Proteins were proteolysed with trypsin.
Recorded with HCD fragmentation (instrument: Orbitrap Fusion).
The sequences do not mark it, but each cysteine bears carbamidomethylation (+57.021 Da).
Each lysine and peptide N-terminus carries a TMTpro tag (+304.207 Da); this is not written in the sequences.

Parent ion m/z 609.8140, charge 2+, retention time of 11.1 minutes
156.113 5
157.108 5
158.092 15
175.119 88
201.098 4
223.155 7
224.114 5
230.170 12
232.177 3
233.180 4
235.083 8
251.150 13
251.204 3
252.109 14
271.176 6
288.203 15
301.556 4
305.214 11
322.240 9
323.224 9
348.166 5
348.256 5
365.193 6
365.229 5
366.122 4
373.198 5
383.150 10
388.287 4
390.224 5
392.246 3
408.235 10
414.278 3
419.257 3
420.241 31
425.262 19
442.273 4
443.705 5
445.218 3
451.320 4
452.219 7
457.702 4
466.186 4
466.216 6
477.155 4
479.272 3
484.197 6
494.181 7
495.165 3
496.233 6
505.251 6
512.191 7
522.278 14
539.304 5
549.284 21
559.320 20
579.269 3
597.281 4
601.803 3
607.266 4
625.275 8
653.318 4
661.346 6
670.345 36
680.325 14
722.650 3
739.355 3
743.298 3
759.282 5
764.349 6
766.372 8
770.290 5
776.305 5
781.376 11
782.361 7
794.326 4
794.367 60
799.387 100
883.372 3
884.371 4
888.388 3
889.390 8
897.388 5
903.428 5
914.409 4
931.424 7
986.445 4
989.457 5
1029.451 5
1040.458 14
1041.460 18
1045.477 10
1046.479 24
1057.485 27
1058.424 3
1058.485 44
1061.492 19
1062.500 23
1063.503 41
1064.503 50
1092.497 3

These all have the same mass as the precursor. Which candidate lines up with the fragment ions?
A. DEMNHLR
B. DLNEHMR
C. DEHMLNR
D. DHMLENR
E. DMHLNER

The answer is A, DEMNHLR. b and y ions matched to peaks: 12 for A, 3 for B, 5 for C, 3 for D and 3 for E.

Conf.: 99%
Assigned peaks:
ion	m/z
y_1-H2O	157.11
y_1-NH3	158.09
y_1	175.12
int. HL-CO	223.16
int. NH-CO	224.11
int. HL	251.15
int. NH	252.11
y_2-NH3	271.18
y_2	288.20
cleaved tag	305.21
int. NHL	365.19
int. MNH	383.15
a_1	392.25
y_3-NH3	408.24
b_1	420.24
y_3	425.26
b_5-NH3²⁺	457.70
b_5²⁺	466.22
int. MNHL	496.23
int. EMNH	512.19
y_4-NH3	522.28
y_4	539.30
b_2	549.28
y_5-NH3	653.32
y_5	670.35
b_3	680.33
a_4	766.37
y_6-H2O	781.38
y_6-NH3	782.36
b_4	794.37
y_6	799.39
a_5	903.43
b_5	931.42